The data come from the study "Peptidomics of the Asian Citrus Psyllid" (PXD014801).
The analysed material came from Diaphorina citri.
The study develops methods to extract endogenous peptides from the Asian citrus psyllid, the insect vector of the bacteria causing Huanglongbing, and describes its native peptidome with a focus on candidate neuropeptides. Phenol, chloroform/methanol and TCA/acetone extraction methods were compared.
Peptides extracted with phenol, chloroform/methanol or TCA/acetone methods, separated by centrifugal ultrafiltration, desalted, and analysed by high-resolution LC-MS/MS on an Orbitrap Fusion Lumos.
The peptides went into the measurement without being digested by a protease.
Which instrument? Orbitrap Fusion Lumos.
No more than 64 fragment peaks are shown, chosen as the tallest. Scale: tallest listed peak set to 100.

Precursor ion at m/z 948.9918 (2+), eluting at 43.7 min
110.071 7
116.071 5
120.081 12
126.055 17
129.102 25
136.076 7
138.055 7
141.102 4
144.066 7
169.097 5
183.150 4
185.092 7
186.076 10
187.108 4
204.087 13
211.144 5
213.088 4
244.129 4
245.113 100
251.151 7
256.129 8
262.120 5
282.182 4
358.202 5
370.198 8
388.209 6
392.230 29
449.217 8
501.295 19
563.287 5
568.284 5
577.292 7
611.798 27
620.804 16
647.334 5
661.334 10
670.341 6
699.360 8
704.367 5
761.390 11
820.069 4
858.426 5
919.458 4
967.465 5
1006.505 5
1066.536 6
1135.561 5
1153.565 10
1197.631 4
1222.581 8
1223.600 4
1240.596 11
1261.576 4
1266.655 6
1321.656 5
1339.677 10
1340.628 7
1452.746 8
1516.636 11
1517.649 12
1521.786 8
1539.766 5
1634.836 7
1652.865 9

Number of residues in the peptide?
18 residues long.

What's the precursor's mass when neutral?
Taking the proton mass 1.00728 off the m/z and then multiplying by 2 gives 1895.969 Da.

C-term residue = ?
Glutamate (E).

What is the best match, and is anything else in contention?
SPAPLTHTNSFSVLSLPE [99%]

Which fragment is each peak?
245.113 is y2 | 611.798 is b12-H2O²⁺ | 620.804 is b12²⁺ | 120.081 is immonium F | 1240.596 is b12 | 761.390 is b15-H2O²⁺ | 661.334 is b13-H2O²⁺ | 1339.677 is b13 | 1153.565 is b11 | 1652.865 is b16 | 1521.786 is b15-H2O | 1222.581 is b12-H2O | 1452.746 is b14 | 256.129 is b3 | 1634.836 is b16-H2O | 110.071 is immonium H | 185.092 is b2 | 577.292 is b11²⁺ | 670.341 is b13²⁺ | 1539.766 is b15 | 568.284 is b11-H2O²⁺ | 358.202 is y3 | 1321.656 is b13-H2O | 169.097 is internal PA | 1006.505 is b10 | 704.367 is b7 | 211.144 is internal PL | 1135.561 is b11-H2O | 187.108 is internal SV | 919.458 is b9 | 141.102 is internal PA-CO | 183.150 is internal PL-CO | 282.182 is internal APL

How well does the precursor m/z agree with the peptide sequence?
The theoretical m/z is 948.9887, which gives an error of +3.2 ppm.

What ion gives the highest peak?
Assignment for m/z 245.113: y2, i.e. the last 2 residues (PE), charge 1+.

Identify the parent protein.
Eukaryotic translation initiation factor 4 gamma 3-like (LOC103524978, A0A3Q0INZ4), residues 249 to 266.

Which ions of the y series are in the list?
y2 and y3.